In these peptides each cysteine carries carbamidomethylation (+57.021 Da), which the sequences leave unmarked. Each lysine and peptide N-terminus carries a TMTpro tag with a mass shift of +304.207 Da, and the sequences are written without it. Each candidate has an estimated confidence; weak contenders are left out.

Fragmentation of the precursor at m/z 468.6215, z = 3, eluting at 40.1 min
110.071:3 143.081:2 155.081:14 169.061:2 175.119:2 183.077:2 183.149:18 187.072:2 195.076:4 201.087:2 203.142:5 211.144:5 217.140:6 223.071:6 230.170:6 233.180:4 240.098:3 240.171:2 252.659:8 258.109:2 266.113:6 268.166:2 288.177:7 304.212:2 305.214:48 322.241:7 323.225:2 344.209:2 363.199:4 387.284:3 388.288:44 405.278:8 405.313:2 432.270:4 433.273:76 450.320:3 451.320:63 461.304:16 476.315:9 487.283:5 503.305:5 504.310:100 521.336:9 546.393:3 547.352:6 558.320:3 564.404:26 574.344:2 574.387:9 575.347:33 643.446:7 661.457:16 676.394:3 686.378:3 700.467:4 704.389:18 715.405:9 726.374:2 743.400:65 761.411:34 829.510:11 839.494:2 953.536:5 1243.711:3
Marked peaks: -
First choice: no reliable match

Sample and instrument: Taxon: Rattus norvegicus. Sample details: material: hippocampus; time: aged (70 weeks old at start); tmt mix: ethanol gavage and water gavage rats; fraction: 1. Proteolysis: trypsin. For these measurements the instrument was Q Exactive HF.